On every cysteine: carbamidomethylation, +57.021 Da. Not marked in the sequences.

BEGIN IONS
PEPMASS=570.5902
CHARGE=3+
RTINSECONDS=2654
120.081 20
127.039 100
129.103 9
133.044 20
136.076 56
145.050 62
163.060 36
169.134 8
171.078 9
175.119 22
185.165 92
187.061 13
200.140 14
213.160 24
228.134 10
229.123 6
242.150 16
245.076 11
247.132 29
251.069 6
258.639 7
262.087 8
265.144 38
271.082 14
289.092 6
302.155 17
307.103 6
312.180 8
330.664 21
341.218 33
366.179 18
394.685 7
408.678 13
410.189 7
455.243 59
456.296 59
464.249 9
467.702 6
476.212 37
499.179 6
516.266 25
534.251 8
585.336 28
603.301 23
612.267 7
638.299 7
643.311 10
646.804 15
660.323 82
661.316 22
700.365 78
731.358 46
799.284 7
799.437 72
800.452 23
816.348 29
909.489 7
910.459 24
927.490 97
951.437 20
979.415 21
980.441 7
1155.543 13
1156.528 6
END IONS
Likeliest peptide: CTGVHGFGYAGSGFHR, probability 0.99
Modified residues: only the fixed ones; Molecular formula: C75H104N24O21S; Precursor mass error: -2.4 ppm; Share of listed intensity explained: 31%; Bond coverage: 12 of 15; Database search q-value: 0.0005; From protein: Peptidyl-prolyl cis-trans isomerase (AO090003001047, Q2UJW4); Residues: 40-55; Neutral mass: 1708.749 Da; Order taken from the database: C1-T2, G3-V4, G13-F14
Ion assignments:
120.081	immonium F
133.044	a1
136.076	immonium Y
175.119	y1
258.639	y4^2
262.087	b2
302.155	y5^2
312.180	y2
330.664	y6^2
366.179	y7^2
408.678	b8^2
516.266	y4
603.301	y5
612.267	b6
638.299	y12-NH3^2
646.804	y12^2
660.323	y6
731.358	y7
816.348	b8
951.437	y9
979.415	b9
1155.543	y11

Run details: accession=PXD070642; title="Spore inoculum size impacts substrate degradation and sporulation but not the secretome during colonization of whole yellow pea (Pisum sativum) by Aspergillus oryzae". Species listed for the study: Lathyrus oleraceus and Aspergillus oryzae RIB40. The study asks how spore inoculum size affects solid-state fermentation of whole yellow pea by Aspergillus oryzae, grown for 7 days. Aqueous extracts of colonized peas from different inoculum sizes were compared by secretome proteomics, alongside enzyme assays, colonization, biomass loss and sporulation. Experimental condition: material: aqueous extract of colonized pea; time: 7 days; medium: whole yellow pea (solid-state fermentation). Peptides were produced with trypsin as the protease. The measurements were made on Orbitrap Exploris 480.